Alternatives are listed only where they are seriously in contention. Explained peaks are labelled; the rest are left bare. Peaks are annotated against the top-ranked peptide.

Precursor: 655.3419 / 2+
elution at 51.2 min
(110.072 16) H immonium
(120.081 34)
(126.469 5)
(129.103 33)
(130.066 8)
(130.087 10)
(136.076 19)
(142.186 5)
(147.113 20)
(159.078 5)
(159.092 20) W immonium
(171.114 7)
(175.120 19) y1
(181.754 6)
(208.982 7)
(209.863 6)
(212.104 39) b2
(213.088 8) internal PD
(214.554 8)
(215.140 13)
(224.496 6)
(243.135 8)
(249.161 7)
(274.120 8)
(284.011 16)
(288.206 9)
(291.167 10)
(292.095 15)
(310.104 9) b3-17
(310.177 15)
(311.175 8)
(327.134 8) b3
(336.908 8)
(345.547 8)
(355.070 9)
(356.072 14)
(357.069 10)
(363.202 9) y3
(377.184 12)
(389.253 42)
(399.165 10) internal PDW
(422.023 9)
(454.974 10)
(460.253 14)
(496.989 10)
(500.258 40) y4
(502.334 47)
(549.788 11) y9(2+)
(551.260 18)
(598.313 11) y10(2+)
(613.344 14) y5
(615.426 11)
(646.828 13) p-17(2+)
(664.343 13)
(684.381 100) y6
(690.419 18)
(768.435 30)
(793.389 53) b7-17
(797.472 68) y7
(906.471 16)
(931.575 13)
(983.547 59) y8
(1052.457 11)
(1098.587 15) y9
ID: NPDWIALHTSR
Match confidence: confident, 99%
Close rivals: n/a
Modified residues: none
Protein match: Dolichyl pyrophosphate Man9GlcNAc2 alpha-1,3-glucosyltransferase (ALG6, Q9Y672)
Residues: 91-101
Protein's organism: Homo sapiens

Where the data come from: The sample originates from Homo sapiens. Fragmentation = HCD.